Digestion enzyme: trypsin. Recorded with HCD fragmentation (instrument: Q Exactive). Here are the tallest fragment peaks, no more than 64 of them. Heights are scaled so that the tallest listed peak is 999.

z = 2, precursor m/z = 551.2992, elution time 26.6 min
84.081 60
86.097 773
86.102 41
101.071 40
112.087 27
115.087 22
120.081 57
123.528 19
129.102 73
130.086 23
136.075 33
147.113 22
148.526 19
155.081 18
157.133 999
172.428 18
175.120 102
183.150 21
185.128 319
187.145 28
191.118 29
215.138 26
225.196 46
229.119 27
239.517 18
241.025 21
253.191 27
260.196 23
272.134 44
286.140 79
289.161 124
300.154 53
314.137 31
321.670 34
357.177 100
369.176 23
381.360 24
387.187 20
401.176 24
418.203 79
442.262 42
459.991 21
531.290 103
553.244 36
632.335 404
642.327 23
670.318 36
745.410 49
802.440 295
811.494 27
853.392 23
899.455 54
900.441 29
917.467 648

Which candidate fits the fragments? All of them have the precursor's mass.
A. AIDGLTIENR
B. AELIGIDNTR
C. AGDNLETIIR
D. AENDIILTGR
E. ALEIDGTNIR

Chosen: A (AIDGLTIENR). Matching b and y ions: 11 for A, 1 for B, 1 for C, 1 for D and 3 for E.

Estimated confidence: 0.99
Fragment ions: 175.120 -> y_1; 289.161 -> y_2; 418.203 -> y_3; 531.290 -> y_4; 632.335 -> y_5; 745.410 -> y_6; 802.440 -> y_7; 917.467 -> y_8; 185.128 -> b_2; 300.154 -> b_3; 357.177 -> b_4; 272.134 -> y_2-17; 401.176 -> y_3-17; 899.455 -> y_8-18; 900.441 -> y_8-17; 157.133 -> a_2; 187.145 -> LT-28 internal; 215.138 -> LT internal; 229.119 -> ID internal; 286.140 -> IDG internal; 387.187 -> DGLT internal; 86.097 -> immonium L/I; 112.087 -> immonium R-17